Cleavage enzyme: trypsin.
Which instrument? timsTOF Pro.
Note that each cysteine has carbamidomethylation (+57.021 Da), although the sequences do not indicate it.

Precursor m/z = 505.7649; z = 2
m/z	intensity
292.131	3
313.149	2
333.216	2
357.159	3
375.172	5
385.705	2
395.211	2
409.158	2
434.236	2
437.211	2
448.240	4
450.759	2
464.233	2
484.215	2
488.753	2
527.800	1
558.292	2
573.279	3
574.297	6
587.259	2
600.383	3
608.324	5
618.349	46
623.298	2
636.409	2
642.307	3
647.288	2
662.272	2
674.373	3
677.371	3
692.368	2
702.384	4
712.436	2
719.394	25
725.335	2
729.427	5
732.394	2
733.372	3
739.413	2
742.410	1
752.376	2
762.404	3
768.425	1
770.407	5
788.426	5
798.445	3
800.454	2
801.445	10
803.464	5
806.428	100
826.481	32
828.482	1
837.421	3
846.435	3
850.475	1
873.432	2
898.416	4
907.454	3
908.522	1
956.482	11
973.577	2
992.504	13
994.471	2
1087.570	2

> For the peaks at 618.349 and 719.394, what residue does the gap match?
The residue matching the gap of 101.045 is threonine (T), residue mass 101.048.

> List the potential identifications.
GFSTIGDSVK - secure, 99%

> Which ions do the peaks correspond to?
806.43 is y8; 618.35 is y6; 719.39 is y7; 788.43 is y8-18; 375.17 is b4-18; 448.24 is y4; 292.13 is b3; 333.22 is y3

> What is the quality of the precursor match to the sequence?
The deviation from the calculated m/z of 505.7613 is +7.1 ppm.

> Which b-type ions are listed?
b3.